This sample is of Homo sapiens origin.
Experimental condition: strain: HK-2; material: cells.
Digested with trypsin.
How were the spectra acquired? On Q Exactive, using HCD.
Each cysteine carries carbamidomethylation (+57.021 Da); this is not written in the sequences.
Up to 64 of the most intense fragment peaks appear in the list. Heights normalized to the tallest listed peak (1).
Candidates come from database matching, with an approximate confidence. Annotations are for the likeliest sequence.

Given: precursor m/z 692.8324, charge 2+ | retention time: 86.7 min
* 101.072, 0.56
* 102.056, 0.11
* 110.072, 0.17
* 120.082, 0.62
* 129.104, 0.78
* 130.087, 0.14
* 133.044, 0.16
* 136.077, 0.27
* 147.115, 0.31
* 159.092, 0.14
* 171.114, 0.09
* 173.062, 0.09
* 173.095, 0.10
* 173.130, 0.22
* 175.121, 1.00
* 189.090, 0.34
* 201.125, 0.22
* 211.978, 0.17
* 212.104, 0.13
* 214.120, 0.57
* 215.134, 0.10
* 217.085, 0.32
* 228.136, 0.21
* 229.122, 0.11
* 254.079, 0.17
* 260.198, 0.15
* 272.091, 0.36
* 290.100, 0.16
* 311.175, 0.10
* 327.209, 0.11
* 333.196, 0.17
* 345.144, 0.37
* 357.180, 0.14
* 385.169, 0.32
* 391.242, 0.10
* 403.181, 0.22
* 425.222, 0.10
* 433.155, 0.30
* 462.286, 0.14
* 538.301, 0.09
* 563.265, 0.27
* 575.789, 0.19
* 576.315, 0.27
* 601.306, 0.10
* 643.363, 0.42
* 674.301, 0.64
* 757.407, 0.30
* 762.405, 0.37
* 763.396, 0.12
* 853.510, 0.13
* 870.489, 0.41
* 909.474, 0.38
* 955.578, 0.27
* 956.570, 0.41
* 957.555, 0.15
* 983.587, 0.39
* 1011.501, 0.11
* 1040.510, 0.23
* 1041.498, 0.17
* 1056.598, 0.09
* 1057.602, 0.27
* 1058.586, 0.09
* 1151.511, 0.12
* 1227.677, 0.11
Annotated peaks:
101.072: imm(Q)
102.056: imm(E)
120.082: imm(F)
129.104: y1-H2O
130.087: y1-NH3
147.115: y1
159.092: imm(W)
189.090: a2
217.085: b2
260.198: y2
345.144: b3
391.242: y3
462.286: y4
576.315: y5
762.405: y6
909.474: y7
1040.510: y8
Putative peptide: SEQMFWNAMLK
Match confidence: firm
Modifications: none
Elemental formula: C62H93N15O17S2
Backbone bonds with an ion: 9 of 10
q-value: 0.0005
Protein match: Holocytochrome c-type synthase (HCCS, P53701)
Termini: one end was not made by the enzyme
Order taken from the database: S1-E2